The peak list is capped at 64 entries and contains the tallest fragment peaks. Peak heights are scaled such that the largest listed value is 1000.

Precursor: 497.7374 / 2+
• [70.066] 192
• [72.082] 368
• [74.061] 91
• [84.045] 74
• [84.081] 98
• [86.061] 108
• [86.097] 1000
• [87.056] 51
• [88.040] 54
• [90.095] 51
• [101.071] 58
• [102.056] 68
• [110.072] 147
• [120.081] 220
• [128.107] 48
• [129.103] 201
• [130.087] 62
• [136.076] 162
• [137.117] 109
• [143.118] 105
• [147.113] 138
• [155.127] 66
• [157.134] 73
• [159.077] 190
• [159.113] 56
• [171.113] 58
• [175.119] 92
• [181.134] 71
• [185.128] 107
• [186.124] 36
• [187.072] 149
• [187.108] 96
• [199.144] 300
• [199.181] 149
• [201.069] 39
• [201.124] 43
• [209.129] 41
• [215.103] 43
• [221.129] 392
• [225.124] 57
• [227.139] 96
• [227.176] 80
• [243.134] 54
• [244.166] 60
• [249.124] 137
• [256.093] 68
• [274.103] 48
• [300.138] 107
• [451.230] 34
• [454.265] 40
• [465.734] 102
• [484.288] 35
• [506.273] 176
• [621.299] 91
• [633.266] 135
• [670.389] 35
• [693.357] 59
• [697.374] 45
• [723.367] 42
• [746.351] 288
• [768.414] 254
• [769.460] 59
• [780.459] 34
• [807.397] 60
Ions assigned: 175.119 = y1 +R, 633.266 = y4 +C[+125.0477]TE, 746.351 = y5 +I, 249.124 = b2 +TF, 74.061 = a1, 221.129 = a2, 84.045 = immonium E-H2O, 86.097 = immonium L/I, 102.056 = immonium E, 120.081 = immonium F
Candidate: TFIC[+125.0477]TER (strong, 85%)
Share of listed intensity explained: 33%
Backbone bonds with an ion: 3 of 6
Species: Drosophila melanogaster
Measured neutral mass: 993.460 Da
Stretches of unproven order: T1-F2, C4-E6

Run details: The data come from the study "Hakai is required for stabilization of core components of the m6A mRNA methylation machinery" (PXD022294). Sample species: Drosophila melanogaster. Cleavage enzyme: trypsin. Tandem mass spectra were obtained on Q Exactive Plus by means of HCD fragmentation.